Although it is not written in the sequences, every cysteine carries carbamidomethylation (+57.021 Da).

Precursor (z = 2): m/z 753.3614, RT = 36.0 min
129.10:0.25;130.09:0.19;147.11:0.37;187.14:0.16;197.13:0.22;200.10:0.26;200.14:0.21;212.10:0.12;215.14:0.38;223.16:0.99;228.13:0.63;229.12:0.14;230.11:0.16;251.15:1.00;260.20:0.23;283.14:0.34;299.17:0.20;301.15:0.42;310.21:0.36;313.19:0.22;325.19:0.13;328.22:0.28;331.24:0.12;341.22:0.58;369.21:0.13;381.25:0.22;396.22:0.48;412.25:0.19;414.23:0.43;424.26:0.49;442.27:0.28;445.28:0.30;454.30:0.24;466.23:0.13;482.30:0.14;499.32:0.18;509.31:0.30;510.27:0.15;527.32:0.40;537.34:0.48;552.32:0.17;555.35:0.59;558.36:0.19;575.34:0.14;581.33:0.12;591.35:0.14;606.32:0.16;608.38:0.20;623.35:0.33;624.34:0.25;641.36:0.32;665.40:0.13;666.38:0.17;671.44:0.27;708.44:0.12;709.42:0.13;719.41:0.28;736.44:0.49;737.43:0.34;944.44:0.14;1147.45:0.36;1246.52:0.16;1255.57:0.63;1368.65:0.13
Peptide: HLTDDSFDTDVLK, very high, 99%
Mods: none
Molecular formula: C65H100N16O25
Cleavages seen: 6 of 12
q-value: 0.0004
Taxon: Escherichia coli
Neutral mass: 1504.708 Da
Specificity: one end was not made by the enzyme
Stretches of unproven order: T3-D8, T9-D10
Annotated peaks:
129.10:0.25 y1-18;130.09:0.19 y1-17;147.11:0.37 y1;187.14:0.16 unknown;197.13:0.22 unknown;200.10:0.26 unknown;200.14:0.21 unknown;212.10:0.12 unknown;215.14:0.38 unknown;223.16:0.99 a2;228.13:0.63 unknown;229.12:0.14 unknown;230.11:0.16 unknown;251.15:1.00 b2;260.20:0.23 y2;283.14:0.34 unknown;299.17:0.20 unknown;301.15:0.42 unknown;310.21:0.36 unknown;313.19:0.22 unknown;325.19:0.13 unknown;328.22:0.28 unknown;331.24:0.12 unknown;341.22:0.58 unknown;369.21:0.13 unknown;381.25:0.22 unknown;396.22:0.48 unknown;412.25:0.19 unknown;414.23:0.43 unknown;424.26:0.49 unknown;442.27:0.28 unknown;445.28:0.30 unknown;454.30:0.24 unknown;466.23:0.13 unknown;482.30:0.14 unknown;499.32:0.18 unknown;509.31:0.30 unknown;510.27:0.15 unknown;527.32:0.40 unknown;537.34:0.48 unknown;552.32:0.17 unknown;555.35:0.59 unknown;558.36:0.19 unknown;575.34:0.14 y5;581.33:0.12 unknown;591.35:0.14 unknown;606.32:0.16 unknown;608.38:0.20 unknown;623.35:0.33 unknown;624.34:0.25 unknown;641.36:0.32 unknown;665.40:0.13 unknown;666.38:0.17 unknown;671.44:0.27 unknown;708.44:0.12 unknown;709.42:0.13 unknown;719.41:0.28 unknown;736.44:0.49 unknown;737.43:0.34 unknown;944.44:0.14 unknown;1147.45:0.36 b10;1246.52:0.16 b11;1255.57:0.63 y11;1368.65:0.13 y12

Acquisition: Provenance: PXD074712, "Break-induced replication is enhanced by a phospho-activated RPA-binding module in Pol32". The study covers Escherichia coli and Saccharomyces cerevisiae. Sample details: material: recombinant Trx-Pol32 RBM (aa 248-264) fusion protein expressed in E. coli; treatment: in vitro kinase reaction with TAP-tagged Cka2. The digest was prepared with trypsin. Acquisition details: instrument Orbitrap Exploris 480, fragmentation HCD.